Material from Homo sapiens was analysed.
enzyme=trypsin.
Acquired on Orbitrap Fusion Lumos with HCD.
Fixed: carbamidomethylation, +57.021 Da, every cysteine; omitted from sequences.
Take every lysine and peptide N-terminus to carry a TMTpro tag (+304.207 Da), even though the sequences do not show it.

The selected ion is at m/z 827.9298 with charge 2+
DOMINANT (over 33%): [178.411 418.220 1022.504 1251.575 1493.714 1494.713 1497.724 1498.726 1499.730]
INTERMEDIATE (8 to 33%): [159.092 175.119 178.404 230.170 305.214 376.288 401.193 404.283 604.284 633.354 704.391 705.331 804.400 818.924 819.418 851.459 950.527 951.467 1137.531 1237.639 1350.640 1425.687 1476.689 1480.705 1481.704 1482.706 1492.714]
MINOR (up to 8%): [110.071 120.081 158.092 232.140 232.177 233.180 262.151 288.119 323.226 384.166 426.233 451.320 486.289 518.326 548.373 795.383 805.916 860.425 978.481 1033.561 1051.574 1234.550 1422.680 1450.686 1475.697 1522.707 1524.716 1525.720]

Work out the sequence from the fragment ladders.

Precursor neutral mass is 1653.845 Da (m/z 827.9298, charge state 2+).

The y-ion series, read from the C-terminus, with a start of 19.018 (water plus a proton):
y1 175.119: +156.101 = R
y2 232.140: +57.021 = G
y3 418.220: +186.080 = W
y 604.284: +186.064 = a gap (could be W, or A + D, or E + G, in either order)
y 705.331: +101.047 = T
y 804.400: +99.069 = V
y 951.467: +147.067 = F
y 1022.504: +71.037 = A
y 1137.531: +115.027 = D
y 1251.575: +114.044 = N
What remains between the final y ion and the whole peptide (MH+)? 403.28 = V with the terminal +304.21

From the N-terminus, the b series, with one proton (1.007) as its origin:
b1 404.283: +403.276 = V with the terminal +304.21
b2 518.326: +114.043 = N
b3 633.354: +115.028 = D
b4 704.391: +71.037 = A
b5 851.459: +147.068 = F
b6 950.527: +99.068 = V
b7 1051.574: +101.047 = T
b 1237.639: +186.065 = a gap (could be W, or A + D, or E + G, in either order)
MH+ - H2O - last b ion: 399.20 = a stretch of undetermined residues

That gives VNDAFVT<gap 186.065>WGR; these steps do not settle the rest.

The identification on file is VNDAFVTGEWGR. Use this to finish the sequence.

GE accounts for the 186.065 gap (calc. 186.064).
The peptide's calculated mass is 1653.844 Da.

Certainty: very strong, 99%
Explained peaks: 120.081 -> imm F | 158.092 -> y(1)-NH3 | 159.092 -> imm W | 175.119 -> y(1) | 232.140 -> y(2) | 288.119 -> int. TGE | 305.214 -> tag ion | 376.288 -> a(1) | 401.193 -> y(3)-NH3 | 404.283 -> b(1) | 418.220 -> y(3) | 518.326 -> b(2) | 604.284 -> y(5) | 633.354 -> b(3) | 704.391 -> b(4) | 705.331 -> y(6) | 804.400 -> y(7) | 818.924 -> parent-H2O(2+) | 819.418 -> parent-NH3(2+) | 851.459 -> b(5) | 950.527 -> b(6) | 951.467 -> y(8) | 1022.504 -> y(9) | 1033.561 -> b(7)-H2O | 1051.574 -> b(7) | 1137.531 -> y(10) | 1234.550 -> y(11)-NH3 | 1237.639 -> b(9) | 1251.575 -> y(11)